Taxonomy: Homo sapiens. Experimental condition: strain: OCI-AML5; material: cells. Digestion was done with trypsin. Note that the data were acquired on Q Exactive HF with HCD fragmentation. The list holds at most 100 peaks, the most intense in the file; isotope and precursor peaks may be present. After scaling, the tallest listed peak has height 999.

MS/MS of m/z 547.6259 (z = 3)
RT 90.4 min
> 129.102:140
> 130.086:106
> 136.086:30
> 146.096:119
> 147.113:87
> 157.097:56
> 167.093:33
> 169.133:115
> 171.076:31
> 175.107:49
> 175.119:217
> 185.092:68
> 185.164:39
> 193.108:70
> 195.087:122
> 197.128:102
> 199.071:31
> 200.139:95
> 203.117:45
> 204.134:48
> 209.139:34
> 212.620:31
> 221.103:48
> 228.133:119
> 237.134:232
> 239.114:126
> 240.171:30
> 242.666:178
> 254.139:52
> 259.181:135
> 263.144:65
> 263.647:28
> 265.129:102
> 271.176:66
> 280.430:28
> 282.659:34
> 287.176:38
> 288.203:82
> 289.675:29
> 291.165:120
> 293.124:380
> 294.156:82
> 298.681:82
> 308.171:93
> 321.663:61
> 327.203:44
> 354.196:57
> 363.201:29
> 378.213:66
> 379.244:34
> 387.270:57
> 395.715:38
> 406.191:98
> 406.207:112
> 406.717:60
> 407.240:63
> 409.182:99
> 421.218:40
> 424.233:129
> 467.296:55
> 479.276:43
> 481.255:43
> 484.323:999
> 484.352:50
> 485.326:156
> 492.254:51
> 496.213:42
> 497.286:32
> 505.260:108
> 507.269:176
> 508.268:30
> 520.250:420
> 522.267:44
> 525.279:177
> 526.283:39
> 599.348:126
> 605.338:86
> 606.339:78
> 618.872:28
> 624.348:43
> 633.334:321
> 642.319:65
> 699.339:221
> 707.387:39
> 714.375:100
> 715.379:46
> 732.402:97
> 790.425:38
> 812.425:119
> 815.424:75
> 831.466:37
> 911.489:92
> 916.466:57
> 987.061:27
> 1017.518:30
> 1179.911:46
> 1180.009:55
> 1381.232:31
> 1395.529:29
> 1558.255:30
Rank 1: [Delta:H(2)C(2)]-IFHTVTTTDDPVIR (90%)
Theoretical neutral mass: 1639.8570 Da
Mass error: -0.7 ppm
Intensity explained: 36%
Cleavages seen: 12 of 13
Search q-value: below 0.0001
Residues the ladder does not order: I1-F2
Annotated peaks:
y_1: 175.119
b_3++: 212.620
y_4++: 242.666
b_4-H2O++: 254.139
a_2: 259.181
b_4++: 263.144
b_4++ isotope: 263.647
y_2-NH3: 271.176
b_2: 287.176
y_2: 288.203
b_6-H2O++: 354.196
b_6++: 363.201
y_3: 387.270
b_3: 424.233
y_4-NH3: 467.296
y_4: 484.323
y_4 isotope: 485.326
a_4: 497.286
b_4-H2O: 507.269
b_4-H2O isotope: 508.268
b_4: 525.279
b_4 isotope: 526.283
y_5: 599.348
b_5: 624.348
b_6-H2O: 707.387
y_6: 714.375
y_6 isotope: 715.379
y_7: 815.424
y_8: 916.466
y_9: 1017.518